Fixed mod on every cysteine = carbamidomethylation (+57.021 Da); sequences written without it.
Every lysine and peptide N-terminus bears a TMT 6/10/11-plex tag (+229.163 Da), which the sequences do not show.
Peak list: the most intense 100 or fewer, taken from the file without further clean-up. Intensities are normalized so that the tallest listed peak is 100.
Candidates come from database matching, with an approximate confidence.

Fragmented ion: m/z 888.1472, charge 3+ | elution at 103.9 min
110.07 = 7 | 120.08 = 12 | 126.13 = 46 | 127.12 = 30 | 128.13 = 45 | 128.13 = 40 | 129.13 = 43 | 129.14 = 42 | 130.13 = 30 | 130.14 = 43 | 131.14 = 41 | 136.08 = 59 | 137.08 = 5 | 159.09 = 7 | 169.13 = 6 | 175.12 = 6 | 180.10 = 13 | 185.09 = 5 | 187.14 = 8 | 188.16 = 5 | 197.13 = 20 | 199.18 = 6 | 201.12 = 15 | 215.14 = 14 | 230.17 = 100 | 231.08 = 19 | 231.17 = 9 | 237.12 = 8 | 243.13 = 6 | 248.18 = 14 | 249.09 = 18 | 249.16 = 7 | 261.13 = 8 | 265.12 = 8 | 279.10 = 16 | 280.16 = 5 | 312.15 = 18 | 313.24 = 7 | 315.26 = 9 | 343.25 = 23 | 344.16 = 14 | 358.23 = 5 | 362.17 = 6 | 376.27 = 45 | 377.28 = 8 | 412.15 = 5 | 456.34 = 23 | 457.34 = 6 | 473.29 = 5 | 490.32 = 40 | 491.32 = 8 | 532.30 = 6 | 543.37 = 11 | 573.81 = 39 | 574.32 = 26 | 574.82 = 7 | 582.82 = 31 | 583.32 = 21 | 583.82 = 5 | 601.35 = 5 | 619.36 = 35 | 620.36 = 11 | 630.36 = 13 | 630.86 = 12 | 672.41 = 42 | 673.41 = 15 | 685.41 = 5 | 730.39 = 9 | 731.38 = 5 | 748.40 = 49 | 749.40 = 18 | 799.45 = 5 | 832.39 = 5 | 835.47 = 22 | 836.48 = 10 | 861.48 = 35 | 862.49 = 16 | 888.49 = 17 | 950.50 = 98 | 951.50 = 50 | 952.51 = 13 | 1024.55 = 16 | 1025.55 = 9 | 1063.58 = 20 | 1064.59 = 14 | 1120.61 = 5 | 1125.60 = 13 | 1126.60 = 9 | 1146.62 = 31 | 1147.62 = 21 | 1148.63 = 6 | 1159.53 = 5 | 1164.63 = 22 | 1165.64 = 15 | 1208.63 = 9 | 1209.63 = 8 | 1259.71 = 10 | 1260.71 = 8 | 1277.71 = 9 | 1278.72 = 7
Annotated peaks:
- reporter ion, 126.13
- reporter ion, 127.12
- reporter ion, 128.13
- reporter ion, 128.13
- reporter ion, 129.13
- reporter ion, 129.14
- reporter ion, 130.13
- reporter ion, 130.14
- reporter ion, 131.14
- immonium Y, 136.08
- immonium Y iso1, 137.08
- int(IT-CO), 187.14
- int(IT-H2O), 197.13
- int(IS), 201.12
- int(IT), 215.14
- tag ion, 230.17
- int(M[Oxidation]T-H2O), 231.08
- tag ion iso1, 231.17
- int(TY-CO), 237.12
- int(IE), 243.13
- int(M[Oxidation]T), 249.09
- int(IM[Oxidation]), 261.13
- int(TY), 265.12
- int(YD), 279.10
- a1, 315.26
- b1, 343.25
- int(IM[Oxidation]T-H2O), 344.16
- int(IM[Oxidation]T), 362.17
- y1, 376.27
- y1 iso1, 377.28
- int(M[Oxidation]TY), 412.15
- b2, 456.34
- b2 iso1, 457.34
- y2-NH3, 473.29
- y2, 490.32
- y2 iso1, 491.32
- b3, 543.37
- y3-H2O, 601.35
- y3, 619.36
- y3 iso1, 620.36
- b4, 672.41
- b4 iso1, 673.41
- y4-H2O, 730.39
- y4-NH3, 731.38
- y4, 748.40
- y4 iso1, 749.40
- b5, 835.47
- b5 iso1, 836.48
- y5, 861.48
- y5 iso1, 862.49
- b6, 950.50
- b6 iso1, 951.50
- b6 iso2, 952.51
- y6, 1024.55
- y6 iso1, 1025.55
- b7, 1063.58
- b7 iso1, 1064.59
- y7, 1125.60
- y7 iso1, 1126.60
- b8-H2O, 1146.62
- b8-H2O iso1, 1147.62
- b8-H2O iso2, 1148.63
- b8, 1164.63
- b8 iso1, 1165.64
- y8-CH4SO, 1208.63
- y8-CH4SO iso1, 1209.63
- b9-H2O, 1259.71
- b9-H2O iso1, 1260.71
- b9, 1277.71
- b9 iso1, 1278.72
Peptide candidates:
- IISEYDITLIM[Oxidation]TYIEENK (99%)
Calculated monoisotopic mass: 2661.4229 Da; Precursor error: -1.2 ppm; Share of listed intensity explained: 82%; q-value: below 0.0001

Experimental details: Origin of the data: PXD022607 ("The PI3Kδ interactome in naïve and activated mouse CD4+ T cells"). The sample is from Mus musculus. Recorded for this sample: material: CD4+ T cell blasts; extract: streptavidin affinity purification; mixed: p110δ-AviTag vs control pull-down, unstimulated vs TCR-stimulated. For digestion, trypsin was used. MS2 spectra: HCD, acquired on Q Exactive Plus.